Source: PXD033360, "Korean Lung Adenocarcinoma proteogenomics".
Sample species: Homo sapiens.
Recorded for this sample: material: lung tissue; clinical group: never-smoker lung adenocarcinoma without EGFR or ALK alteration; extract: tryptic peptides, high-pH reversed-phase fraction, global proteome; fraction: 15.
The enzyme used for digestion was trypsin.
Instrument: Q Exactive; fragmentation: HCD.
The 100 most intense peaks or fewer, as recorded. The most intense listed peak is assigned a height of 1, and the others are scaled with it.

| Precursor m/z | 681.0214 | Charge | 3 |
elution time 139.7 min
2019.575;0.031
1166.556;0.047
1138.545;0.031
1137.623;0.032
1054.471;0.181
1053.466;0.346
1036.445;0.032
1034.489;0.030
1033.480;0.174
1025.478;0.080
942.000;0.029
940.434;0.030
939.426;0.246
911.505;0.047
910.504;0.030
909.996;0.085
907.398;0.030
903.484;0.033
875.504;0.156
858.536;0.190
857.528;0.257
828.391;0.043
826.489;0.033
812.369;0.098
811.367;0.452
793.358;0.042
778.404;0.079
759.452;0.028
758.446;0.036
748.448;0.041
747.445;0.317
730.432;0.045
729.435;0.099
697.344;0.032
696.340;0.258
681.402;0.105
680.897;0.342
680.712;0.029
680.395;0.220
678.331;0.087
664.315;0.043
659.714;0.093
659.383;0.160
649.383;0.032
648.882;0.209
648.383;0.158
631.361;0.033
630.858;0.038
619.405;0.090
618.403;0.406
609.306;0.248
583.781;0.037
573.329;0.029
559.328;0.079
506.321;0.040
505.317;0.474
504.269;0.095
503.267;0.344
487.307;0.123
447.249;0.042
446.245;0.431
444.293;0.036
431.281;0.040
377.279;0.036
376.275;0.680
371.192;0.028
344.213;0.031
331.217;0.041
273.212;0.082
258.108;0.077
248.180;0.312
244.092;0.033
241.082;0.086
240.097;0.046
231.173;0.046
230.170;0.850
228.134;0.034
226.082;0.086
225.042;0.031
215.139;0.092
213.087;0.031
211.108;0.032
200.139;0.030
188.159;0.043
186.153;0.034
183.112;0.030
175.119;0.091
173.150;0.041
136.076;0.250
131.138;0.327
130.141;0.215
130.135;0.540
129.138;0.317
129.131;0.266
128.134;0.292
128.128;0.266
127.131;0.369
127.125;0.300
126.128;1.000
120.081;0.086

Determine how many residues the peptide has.
The peptide has 13 residues.

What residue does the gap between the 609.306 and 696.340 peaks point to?
Difference 87.034, in line with serine (S) (residue mass 87.032).

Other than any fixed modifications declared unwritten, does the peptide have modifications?
Yes (a TMT 6/10/11-plex tag on the N-terminus and a TMT 6/10/11-plex tag on K13).

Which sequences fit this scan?
[+229.1629]-TDYSDQNLQELEK[+229.1629] - near certain, 99%

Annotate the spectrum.
376.275 -> y1 | 505.317 -> y2 | 618.403 -> y3 | 747.445 -> y4 | 875.504 -> y5 | 331.217 -> b1 | 446.245 -> b2 | 609.306 -> b3 | 696.340 -> b4 | 811.367 -> b5 | 939.426 -> b6 | 1053.466 -> b7 | 1166.556 -> b8 | 487.307 -> y2-H2O | 729.435 -> y4-H2O | 678.331 -> b4-H2O | 793.358 -> b5-H2O | 1036.445 -> b7-NH3 | 1025.478 -> a7 | 200.139 -> int. NL-CO | 228.134 -> int. NL | 240.097 -> int. QE-H2O | 244.092 -> int. DQ | 258.108 -> int. QE | 371.192 -> int. LQE | 136.076 -> imm. Y | 230.170 -> intact tag | 126.128 -> reporter ion | 127.125 -> reporter ion | 127.131 -> reporter ion | 128.128 -> reporter ion | 128.134 -> reporter ion | 129.131 -> reporter ion | 129.138 -> reporter ion | 130.135 -> reporter ion | 130.141 -> reporter ion | 131.138 -> reporter ion | 231.173 -> intact tag M+1 | 377.279 -> y1 M+1 | 447.249 -> b2 M+1 | 506.321 -> y2 M+1 | 619.405 -> y3 M+1 | 697.344 -> b4 M+1 | 730.432 -> y4-H2O M+1 | 748.448 -> y4 M+1 | 812.369 -> b5 M+1 | 940.434 -> b6 M+1 | 1054.471 -> b7 M+1

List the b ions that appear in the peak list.
b1, b2, b3, b4, b5, b6, b7 and b8.